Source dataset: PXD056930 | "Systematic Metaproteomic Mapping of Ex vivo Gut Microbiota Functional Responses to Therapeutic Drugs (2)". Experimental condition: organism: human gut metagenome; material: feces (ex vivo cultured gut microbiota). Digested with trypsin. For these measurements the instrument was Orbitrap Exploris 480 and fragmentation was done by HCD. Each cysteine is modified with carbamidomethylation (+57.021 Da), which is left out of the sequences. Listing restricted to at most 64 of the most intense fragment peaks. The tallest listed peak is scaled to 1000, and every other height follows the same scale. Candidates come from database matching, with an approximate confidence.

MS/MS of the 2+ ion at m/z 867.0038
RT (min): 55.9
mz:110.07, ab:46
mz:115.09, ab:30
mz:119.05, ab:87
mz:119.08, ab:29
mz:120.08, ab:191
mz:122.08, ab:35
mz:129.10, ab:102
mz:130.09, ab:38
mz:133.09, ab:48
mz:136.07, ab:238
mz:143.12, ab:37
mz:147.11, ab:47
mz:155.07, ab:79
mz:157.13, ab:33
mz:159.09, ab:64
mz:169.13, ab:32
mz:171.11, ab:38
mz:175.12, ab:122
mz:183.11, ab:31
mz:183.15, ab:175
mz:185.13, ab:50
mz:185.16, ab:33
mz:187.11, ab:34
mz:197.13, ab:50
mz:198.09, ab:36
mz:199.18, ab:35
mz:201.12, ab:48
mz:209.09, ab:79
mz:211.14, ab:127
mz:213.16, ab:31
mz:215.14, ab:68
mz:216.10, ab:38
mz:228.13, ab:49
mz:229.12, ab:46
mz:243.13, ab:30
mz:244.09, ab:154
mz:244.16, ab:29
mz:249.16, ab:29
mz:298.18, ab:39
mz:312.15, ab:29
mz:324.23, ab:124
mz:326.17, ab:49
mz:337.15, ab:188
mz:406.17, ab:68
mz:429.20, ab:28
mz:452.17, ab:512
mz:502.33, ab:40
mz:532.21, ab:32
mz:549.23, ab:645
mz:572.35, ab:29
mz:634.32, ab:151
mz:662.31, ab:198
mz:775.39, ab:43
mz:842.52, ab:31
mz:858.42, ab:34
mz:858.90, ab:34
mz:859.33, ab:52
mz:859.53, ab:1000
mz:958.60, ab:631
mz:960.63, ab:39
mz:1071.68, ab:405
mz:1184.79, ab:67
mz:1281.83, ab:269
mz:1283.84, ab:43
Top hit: [-17.0265]-QPQDPLLVPLFTLIR
Conf.: 99%
Could also be: none
PTMs: cyclisation to pyroglutamate on the N-terminus
Molecular formula: C83H133N19O21
Precursor mass error: +0.4 ppm
Measured neutral mass: 1731.993 Da
Labelled peaks: 175.12 is y1, 502.33 is y4, 859.53 is y7, 958.60 is y8, 1071.68 is y9, 1281.83 is y11, 209.09 is b2, 337.15 is b3, 452.17 is b4, 549.23 is b5, 662.31 is b6, 775.39 is b7, 532.21 is b5-NH3, 634.32 is a6, 169.13 is int. VP-CO, 183.15 is int. PL-CO, 185.16 is int. LV-CO, 197.13 is int. VP, 211.14 is int. PL, 213.16 is int. LV, 215.14 is int. TL, 216.10 is int. QD-CO, 244.09 is int. QD, 324.23 is int. PLL, 326.17 is int. DPL, 120.08 is imm F